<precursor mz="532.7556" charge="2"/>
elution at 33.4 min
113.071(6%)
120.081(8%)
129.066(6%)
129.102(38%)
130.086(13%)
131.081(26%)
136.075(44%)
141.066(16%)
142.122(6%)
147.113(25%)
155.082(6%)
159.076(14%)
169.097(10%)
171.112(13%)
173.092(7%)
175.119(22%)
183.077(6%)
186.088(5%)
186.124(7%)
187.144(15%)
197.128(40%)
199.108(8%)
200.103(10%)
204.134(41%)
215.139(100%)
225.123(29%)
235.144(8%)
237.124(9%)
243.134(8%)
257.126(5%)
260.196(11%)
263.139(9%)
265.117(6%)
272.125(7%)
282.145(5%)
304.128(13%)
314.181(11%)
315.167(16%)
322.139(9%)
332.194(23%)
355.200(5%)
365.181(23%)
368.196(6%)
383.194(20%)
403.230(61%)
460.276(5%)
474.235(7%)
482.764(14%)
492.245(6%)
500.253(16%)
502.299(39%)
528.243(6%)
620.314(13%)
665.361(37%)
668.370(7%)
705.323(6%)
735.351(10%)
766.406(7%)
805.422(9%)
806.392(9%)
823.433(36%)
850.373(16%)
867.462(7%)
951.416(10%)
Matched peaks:
215.139: b2
197.128: b2-H2O
175.119: y1
850.373: y8
187.144: a2
620.314: y6
735.351: y7
951.416: y9
Match: ITDN(deam)GIGMSR (0.98)
Theoretical neutral mass: 1063.4968 Da; Precursor error: -0.2 ppm; Species: Cupriavidus metallidurans; Neutral mass: 1063.497 Da; Order not fixed by the main ion series: G5-S9

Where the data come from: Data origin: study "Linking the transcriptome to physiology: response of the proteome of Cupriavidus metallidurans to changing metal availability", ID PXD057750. Species: Cupriavidus metallidurans CH34. Sample conditions: medium: Tris-buffered mineral salt medium with sodium gluconate. Digested with trypsin. Fragmentation: HCD; instrument: Orbitrap Exploris 480.